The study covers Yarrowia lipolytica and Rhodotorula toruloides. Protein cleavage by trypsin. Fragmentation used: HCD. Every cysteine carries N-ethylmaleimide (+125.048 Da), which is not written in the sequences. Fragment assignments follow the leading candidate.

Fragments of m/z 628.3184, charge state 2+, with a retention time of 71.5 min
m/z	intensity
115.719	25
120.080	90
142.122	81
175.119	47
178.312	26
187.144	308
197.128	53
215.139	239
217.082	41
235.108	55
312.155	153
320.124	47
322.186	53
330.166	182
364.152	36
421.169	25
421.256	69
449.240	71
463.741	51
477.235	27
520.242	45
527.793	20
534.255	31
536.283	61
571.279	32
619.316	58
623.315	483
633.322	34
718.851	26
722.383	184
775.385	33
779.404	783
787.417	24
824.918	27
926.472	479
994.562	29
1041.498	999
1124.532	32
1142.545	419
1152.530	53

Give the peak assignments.
immonium F: 120.080
y1: 175.119
a2: 187.144
b2-18: 197.128
b2: 215.139
internal TD: 217.082
internal DFG: 320.124
y2: 322.186
b3: 330.166
internal TDF: 364.152
internal TDFG: 421.169
y3: 421.256
a4: 449.240
y8(2+): 463.741
b4: 477.235
b5: 534.255
y4: 536.283
p-18(2+): 619.316
y5: 623.315
b6: 633.322
y6: 722.383
y7: 779.404
y8: 926.472
y9: 1041.498
y10-18: 1124.532
y10: 1142.545

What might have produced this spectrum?
ITDFGVSDVFR
Confidence: high, 99%

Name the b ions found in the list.
b2, b3, b4, b5 and b6.